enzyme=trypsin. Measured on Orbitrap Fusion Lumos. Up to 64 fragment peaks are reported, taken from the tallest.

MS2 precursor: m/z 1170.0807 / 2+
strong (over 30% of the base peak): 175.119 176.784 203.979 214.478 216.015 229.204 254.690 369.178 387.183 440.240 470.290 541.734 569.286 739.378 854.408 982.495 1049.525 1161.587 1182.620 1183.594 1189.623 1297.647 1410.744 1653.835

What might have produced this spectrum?
EISGLWNELDSLKDAVEHQR (prob. 0.99)

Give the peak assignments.
| m/z | ion |
|---|---|
| 175.119 | y(1) |
| 369.178 | b(4)-18 |
| 387.183 | b(4) |
| 440.240 | y(3) |
| 569.286 | y(4) |
| 739.378 | y(6) |
| 854.408 | y(7) |
| 982.495 | y(8) |
| 1161.587 | precursor-17^2 |
| 1182.620 | y(10) |
| 1297.647 | y(11) |
| 1410.744 | y(12) |
| 1653.835 | y(14) |

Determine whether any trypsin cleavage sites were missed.
Cleavage was missed after K13, for a total of 1.

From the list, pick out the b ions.
b4.

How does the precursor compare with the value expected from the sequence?
The theoretical value, m/z 1170.0849, yields a relative error of -3.6 ppm.